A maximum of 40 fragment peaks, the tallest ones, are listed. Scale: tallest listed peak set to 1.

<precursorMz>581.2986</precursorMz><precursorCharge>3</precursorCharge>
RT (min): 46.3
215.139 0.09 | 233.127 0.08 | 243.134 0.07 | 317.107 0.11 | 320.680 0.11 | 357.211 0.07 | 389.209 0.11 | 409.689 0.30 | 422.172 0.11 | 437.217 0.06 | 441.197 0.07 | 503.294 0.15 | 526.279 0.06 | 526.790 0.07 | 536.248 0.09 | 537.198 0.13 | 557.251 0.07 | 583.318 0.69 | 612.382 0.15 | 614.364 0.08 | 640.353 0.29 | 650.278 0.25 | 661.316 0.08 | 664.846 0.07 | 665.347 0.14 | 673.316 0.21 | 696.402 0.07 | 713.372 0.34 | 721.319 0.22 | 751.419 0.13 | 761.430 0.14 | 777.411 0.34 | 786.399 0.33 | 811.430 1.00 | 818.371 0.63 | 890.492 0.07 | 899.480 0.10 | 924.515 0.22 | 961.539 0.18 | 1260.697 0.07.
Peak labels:
* 409.689 = y7++
* 422.172 = y3
* 537.198 = y4
* 583.318 = b5
* 650.278 = y5
* 696.402 = b6
* 721.319 = y6
* 811.430 = b7
* 818.371 = y7
* 924.515 = b8
Best candidate: RIPTDIDLPAIDC(+57.02)DK
Assignment confidence: 99%
Not ruled out: none close
PTMs: carbamidomethylation on C13 | Molecular formula: C74H124N20O26S | Monoisotopic mass: 1740.8716 Da | Mass error: +1.3 ppm | Bond coverage: 8 of 14 | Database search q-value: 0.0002 | Measured neutral mass: 1740.874 Da
Probable second peptide in the scan: NSDLKDILPYGFAIHHAGLSR (4+, m/z 581.81): b3 317.107, y5 503.294, y6 640.353, b6 673.316, y7 777.411, b7 786.399, y8 890.492, b8 899.480, y9 961.539

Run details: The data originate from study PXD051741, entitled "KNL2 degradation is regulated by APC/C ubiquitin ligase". The biological source of the sample is Arabidopsis thaliana. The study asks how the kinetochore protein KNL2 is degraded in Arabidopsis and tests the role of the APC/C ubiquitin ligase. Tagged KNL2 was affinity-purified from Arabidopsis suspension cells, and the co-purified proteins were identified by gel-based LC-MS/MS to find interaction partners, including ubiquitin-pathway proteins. Experimental condition: extract: IgG bead affinity purification, in-gel tryptic digest. enzyme=trypsin. The mass spectrometer used for acquisition was maXis.